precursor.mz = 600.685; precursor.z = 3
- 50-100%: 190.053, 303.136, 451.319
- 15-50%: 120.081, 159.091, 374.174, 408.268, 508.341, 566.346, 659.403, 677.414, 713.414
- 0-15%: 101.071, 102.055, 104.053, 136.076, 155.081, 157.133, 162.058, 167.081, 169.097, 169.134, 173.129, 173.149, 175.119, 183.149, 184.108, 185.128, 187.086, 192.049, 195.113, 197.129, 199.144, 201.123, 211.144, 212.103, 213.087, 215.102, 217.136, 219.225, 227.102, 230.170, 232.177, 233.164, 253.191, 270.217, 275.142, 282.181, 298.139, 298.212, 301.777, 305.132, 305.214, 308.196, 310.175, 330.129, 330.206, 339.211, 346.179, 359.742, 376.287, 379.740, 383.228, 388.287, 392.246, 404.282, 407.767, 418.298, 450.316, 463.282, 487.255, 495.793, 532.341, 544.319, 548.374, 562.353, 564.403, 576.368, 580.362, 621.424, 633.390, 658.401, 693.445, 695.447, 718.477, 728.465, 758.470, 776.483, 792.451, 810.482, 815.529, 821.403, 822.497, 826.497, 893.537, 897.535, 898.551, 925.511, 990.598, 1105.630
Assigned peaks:
104.053: immonium M
305.214: intact tag
330.129: internal-VDD
392.246: b1
451.319: y1
463.282: b2
548.374: a3
564.403: y2
576.368: b3
659.403: b4-H2O
677.414: b4
695.447: y3
758.470: b5-H2O
776.483: b5
792.451: y4-H2O
1105.630: y7-H2O
What it could be:
1. [TMTpro]-SALTVVDDMIK[TMTpro], 0.99
PTMs: a TMTpro tag on the N-terminus and a TMTpro tag on K11; Elemental formula: C67[13C]14H140N14[15N]4O24S; Matched intensity: 21%; Bond coverage: 8 of 10; Measured neutral mass: 1799.033 Da; Order not fixed by the main ion series: V6-D8

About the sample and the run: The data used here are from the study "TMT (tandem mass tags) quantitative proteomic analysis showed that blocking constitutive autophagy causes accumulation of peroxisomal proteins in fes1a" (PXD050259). Taxon: Arabidopsis thaliana. Experimental condition: material: seedlings; medium: MS solid medium. The proteins were cleaved with trypsin. The instrument in this experiment was Q Exactive HF; ions were fragmented by HCD.